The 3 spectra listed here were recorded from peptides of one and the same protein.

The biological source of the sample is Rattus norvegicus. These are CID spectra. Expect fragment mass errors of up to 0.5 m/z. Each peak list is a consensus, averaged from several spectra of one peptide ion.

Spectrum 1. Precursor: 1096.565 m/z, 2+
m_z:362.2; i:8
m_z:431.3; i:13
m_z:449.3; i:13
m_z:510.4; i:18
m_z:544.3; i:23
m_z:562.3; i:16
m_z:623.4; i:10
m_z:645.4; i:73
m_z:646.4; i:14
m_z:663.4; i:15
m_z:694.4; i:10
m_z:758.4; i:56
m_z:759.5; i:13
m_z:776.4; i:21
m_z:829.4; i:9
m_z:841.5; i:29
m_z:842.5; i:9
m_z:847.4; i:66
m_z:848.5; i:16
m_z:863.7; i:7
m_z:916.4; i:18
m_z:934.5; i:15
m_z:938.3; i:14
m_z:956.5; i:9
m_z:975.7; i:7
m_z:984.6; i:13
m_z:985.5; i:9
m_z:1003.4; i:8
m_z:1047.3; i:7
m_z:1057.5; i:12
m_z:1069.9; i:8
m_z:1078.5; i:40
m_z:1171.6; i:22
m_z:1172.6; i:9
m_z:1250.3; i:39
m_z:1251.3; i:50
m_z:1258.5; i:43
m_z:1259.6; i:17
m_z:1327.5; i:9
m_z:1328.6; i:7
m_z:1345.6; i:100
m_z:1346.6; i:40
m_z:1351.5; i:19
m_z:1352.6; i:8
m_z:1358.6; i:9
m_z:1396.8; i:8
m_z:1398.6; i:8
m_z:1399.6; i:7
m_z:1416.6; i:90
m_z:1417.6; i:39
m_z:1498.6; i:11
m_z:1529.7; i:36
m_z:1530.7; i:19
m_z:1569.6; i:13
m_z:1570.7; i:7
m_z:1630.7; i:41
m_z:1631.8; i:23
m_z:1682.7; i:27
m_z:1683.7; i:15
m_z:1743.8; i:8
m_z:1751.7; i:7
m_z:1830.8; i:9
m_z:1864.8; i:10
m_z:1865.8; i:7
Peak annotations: 510.4 [y4], 623.4 [y5], 694.4 [y6], 841.5 [y7], 956.5 [y8], 1057.5 [y9], 1171.6 [y10], 1258.5 [y11], 1345.6 [y12], 1416.6 [y13], 1529.7 [y14], 1630.7 [y15], 1743.8 [y16], 1830.8 [y17], 984.6 [y18^2], 362.2 [b3], 449.3 [b4], 562.3 [b5], 663.4 [b6], 776.4 [b7], 847.4 [b8], 934.5 [b9], 1351.5 [b13], 1498.6 [b14], 1569.6 [b15], 1682.7 [b16], 938.3 [y8-H2O], 1327.5 [y12-H2O], 1398.6 [y13-H2O], 975.7 [y18-H2O^2], 431.3 [b4-H2O], 544.3 [b5-H2O], 645.4 [b6-H2O], 758.4 [b7-H2O], 829.4 [b8-H2O], 916.4 [b9-H2O], 1003.4 [b10-H2O], 1751.7 [b17-H2O], 1864.8 [b18-H2O], 759.5 [b7-H2O+i], 842.5 [y7+i], 848.5 [b8+i], 1172.6 [y10+i], 1259.6 [y11+i], 1346.6 [y12+i], 1352.6 [b13+i], 1417.6 [y13+i], 1530.7 [y14+i], 1570.7 [b15+i], 1631.8 [y15+i], 1683.7 [b16+i]
Putative IDs:
* Q[-17.0265]LHSLTLASSNTDFALSLYK (prob. 0.99)

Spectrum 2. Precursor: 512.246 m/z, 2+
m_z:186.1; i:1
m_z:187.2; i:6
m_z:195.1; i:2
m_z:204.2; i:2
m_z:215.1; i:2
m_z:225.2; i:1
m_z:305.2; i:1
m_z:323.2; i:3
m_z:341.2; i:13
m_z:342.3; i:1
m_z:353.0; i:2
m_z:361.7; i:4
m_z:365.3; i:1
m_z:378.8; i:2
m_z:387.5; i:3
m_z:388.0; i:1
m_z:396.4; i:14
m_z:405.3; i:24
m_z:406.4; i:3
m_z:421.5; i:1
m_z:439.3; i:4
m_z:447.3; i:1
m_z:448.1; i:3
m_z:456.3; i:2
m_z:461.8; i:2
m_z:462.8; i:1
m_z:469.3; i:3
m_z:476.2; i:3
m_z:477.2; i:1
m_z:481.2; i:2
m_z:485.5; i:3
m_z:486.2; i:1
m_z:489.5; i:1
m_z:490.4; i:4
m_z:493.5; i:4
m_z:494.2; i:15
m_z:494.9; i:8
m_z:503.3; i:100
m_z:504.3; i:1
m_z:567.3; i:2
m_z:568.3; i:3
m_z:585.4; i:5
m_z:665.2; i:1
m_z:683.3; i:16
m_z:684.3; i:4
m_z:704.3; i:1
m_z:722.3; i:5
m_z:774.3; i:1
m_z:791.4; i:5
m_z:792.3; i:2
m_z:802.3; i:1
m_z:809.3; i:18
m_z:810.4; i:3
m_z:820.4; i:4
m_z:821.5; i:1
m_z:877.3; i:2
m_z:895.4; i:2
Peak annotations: 341.2 [y3], 456.3 [y4], 585.4 [y5], 722.3 [y6], 361.7 [y6^2], 809.3 [y7], 405.3 [y7^2], 461.8 [y8^2], 215.1 [b2], 683.3 [b6], 820.4 [b7], 323.2 [y3-H2O], 791.4 [y7-H2O], 396.4 [y7-H2O^2], 503.3 [p-H2O^2], 684.3 [b6+i], 810.4 [y7+i], 821.5 [b7+i]
Putative IDs:
* TLSHEDHGK (prob. 0.99)

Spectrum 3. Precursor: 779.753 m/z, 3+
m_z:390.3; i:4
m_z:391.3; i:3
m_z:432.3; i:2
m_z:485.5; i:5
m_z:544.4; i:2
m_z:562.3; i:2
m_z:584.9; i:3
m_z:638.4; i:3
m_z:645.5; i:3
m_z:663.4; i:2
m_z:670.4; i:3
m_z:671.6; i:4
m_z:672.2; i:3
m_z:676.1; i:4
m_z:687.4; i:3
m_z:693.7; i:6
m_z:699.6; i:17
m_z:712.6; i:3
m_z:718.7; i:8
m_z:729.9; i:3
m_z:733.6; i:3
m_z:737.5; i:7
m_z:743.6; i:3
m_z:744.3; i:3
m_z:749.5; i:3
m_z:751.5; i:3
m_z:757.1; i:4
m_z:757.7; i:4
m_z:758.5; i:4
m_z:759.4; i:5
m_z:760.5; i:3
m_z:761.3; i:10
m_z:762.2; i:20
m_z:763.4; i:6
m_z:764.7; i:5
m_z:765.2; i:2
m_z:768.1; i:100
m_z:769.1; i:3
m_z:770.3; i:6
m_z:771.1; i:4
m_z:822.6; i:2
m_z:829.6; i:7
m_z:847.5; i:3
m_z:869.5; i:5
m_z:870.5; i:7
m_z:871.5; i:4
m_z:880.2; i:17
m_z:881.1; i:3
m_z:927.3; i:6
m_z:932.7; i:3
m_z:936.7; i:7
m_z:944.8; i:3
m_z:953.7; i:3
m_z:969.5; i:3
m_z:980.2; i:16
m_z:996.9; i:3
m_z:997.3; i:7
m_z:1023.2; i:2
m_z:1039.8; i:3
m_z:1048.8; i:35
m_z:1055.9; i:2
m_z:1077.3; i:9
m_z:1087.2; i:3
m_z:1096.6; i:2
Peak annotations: 638.4 [y5], 751.5 [y6], 822.6 [y7], 969.5 [y8], 880.2 [y16^2], 980.2 [y18^2], 1048.8 [y19^2], 699.6 [y19^3]
Putative IDs:
* QLHSLTLASSNTDFALSLYKK (prob. 0.99)

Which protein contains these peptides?
Serine protease inhibitor A3L (Serpina3l, P05544).

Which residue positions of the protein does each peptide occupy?
TLSHEDHGK (28-36), QLHSLTLASSNTDFALSLYK (39-58), QLHSLTLASSNTDFALSLYKK (39-59).

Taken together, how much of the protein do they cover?
30/413 residues (7%).